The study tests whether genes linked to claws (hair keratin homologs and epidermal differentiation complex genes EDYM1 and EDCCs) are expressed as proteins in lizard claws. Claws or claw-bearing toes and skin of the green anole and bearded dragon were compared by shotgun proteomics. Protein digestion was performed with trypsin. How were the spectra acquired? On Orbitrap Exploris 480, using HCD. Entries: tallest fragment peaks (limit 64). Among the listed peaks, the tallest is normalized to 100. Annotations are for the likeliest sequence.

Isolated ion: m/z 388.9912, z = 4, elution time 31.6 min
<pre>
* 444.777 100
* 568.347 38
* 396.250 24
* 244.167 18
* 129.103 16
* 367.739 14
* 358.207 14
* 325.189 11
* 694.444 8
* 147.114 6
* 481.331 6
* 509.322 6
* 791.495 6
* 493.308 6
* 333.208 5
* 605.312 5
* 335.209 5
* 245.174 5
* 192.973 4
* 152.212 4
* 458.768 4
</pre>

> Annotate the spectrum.
ion	m/z
y1-H2O	129.103
y1	147.114
y2	244.167
internal-PIN	325.189
y6^2+	333.208
y3	358.207
b7^2+	367.739
b9^2+	444.777
y9^2+	458.768
a5	481.331
b10^2+	493.308
b5	509.322
y5	568.347

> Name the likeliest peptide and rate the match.
AARPIKPPGPPINPK
Est. probability: 0.98

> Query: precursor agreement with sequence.
Calculation gives m/z 388.9885, hence an error of +6.9 ppm.

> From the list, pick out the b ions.
b5, b7, b9 and b10.

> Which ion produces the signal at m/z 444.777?
Identity of m/z 444.777: b9^2+ - the first 9 residues (AARPIKPPG), charge 2+.

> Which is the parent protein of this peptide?
Titin (TTN, A0ABM5EUM0, Pogona vitticeps), residues 19872 to 19886.